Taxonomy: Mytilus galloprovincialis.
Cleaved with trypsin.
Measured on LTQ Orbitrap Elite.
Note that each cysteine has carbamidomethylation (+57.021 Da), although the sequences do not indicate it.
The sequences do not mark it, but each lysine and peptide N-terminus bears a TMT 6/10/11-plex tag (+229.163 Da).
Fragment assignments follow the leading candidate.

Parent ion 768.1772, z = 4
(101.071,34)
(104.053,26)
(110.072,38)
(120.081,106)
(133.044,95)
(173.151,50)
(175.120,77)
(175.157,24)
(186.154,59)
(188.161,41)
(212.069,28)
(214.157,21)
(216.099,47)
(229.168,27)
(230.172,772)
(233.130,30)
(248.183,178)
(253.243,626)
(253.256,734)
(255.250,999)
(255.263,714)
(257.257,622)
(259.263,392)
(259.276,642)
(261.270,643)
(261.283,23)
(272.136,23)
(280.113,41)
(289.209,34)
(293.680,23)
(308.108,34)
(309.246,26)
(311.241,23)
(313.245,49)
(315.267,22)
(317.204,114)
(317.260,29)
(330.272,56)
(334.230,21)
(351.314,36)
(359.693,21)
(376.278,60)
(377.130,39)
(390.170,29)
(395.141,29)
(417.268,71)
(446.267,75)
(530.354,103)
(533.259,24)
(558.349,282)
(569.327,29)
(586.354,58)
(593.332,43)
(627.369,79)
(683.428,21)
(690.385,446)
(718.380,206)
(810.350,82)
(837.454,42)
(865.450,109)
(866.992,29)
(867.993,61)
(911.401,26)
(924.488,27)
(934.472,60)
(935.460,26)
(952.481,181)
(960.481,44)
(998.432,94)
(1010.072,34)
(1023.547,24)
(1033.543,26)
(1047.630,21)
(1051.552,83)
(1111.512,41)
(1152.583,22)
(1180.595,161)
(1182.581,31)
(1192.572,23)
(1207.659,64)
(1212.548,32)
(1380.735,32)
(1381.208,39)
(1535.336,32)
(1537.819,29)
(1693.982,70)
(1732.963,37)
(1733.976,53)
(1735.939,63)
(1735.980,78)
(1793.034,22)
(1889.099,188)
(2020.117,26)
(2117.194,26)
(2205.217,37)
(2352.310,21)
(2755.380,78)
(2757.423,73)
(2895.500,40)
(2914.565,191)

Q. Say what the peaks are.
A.
Imm-Q	101.071
Imm-F	120.081
Imm-C(cam)	133.044
tag ion	230.172
a(1)	289.209
b(1)	317.204
y(1)	376.278
internal-CFS-H2O	377.130
internal-CFS	395.141
a(2)	417.268
a(3)	530.354
b(3)	558.349
y(3)	593.332
internal-EPVK	683.428
y(4)	690.385
b(4)	718.380
a(5)	837.454
b(5)	865.450
a(6)	924.488
b(6)-H2O	934.472
b(6)-NH3	935.460
b(6)	952.481
y(11)^2	1010.072
b(7)-H2O	1033.543
b(7)	1051.552
b(8)	1180.595
y(8)	1693.982
b(11)	1733.976
y(9)	1793.034
y(14)	2352.310

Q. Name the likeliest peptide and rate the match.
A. SQICFSVEPVKECKPGCK
Est. probability: 99%
Close rivals: none

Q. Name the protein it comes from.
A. Vitellogenin (MGAL_10B083961, A0A8B6F3S5), residues 2475 to 2492.

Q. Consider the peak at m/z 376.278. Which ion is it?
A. The m/z 376.278 peak is y(1), meaning the last residue (K), charge 1+.